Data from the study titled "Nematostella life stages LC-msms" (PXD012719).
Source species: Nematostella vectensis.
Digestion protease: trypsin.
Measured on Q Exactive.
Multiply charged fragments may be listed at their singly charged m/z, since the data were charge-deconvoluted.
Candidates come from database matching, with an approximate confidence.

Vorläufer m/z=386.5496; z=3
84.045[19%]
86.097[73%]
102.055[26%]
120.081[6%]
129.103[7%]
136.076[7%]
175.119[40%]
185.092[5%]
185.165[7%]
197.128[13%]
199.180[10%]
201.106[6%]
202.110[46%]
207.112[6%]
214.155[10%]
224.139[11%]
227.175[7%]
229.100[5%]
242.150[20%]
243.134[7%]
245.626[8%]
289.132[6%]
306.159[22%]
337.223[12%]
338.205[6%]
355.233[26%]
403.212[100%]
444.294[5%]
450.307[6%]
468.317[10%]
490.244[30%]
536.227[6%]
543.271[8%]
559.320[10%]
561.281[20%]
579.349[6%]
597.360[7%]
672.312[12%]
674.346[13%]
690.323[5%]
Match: QLIIEASPMR
Probability: 0.99
Molecular formula: C50H88N14O15S
Monoisotopic mass: 1156.6274 Da
Intensity explained: 88%
Cleavages seen: 8 of 9
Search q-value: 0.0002
Protein match: Vitellogenin (NEMVEDRAFT_v1g205229, A7S177)
Residues: 1163-1172
Organism: Nematostella vectensis
Fragment ions: 403.212 is y3 | 86.097 is imm L/I | 202.110 is y3++ | 175.119 is y1 | 490.244 is y4 | 355.233 is b3 | 102.055 is imm E | 306.159 is y2 | 561.281 is y5 | 242.150 is b2 | 84.045 is imm E-H2O | 337.223 is b3-H2O | 672.312 is y6-H2O | 224.139 is b2-H2O | 214.155 is a2 | 199.180 is internal LI-CO | 468.317 is b4 | 543.271 is y5-H2O | 245.626 is y4++ | 597.360 is b5 | 227.175 is internal LI | 243.134 is internal IE | 201.106 is internal PM-CO | 450.307 is b4-H2O | 338.205 is b3-NH3 | 579.349 is b5-H2O | 289.132 is y2-NH3 | 690.323 is y6 | 229.100 is internal PM | 185.092 is internal SP